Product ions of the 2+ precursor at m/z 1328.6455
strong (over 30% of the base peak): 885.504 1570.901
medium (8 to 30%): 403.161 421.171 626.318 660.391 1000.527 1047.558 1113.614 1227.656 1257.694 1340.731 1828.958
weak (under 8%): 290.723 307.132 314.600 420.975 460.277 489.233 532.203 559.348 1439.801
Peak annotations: {"y4+": 460.277, "y5+ +V": 559.348, "y6+ +T": 660.391, "y9+ +PGA": 885.504, "y10+ +D": 1000.527, "y11+ +L": 1113.614, "y12+ +N": 1227.656, "y13+ +L": 1340.731, "y14+ +V": 1439.801, "y17+ +PYE": 1828.958, "b3+ +EYQ": 421.171, "b3-H2O+": 403.161, "b4-H2O+": 532.203, "internal-PYEV": 489.233}
Assignment: EYQEYNPYEVLNLDPGATVAEIK with an M+1 precursor
Confidence: fairly high, 90%
Lower-ranked matches: none
PTMs: none | Formula: C120H179N27O41 | Taxon: Homo sapiens | Residues the ladder does not order: E1-Q3, E4-N6, P7-E9, P15-A17, A20-K23

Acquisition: The sample originates from Homo sapiens. Sample details: strain: primary adipose-derived stem cells; medium: StemPro E8 serum- and albumin-free medium; time: 24 h preconditioning; method: nanoUPLC C18 reversed phase, Q Exactive Plus, positive mode, label-free. Protease: trypsin. The method of fragmentation was HCD.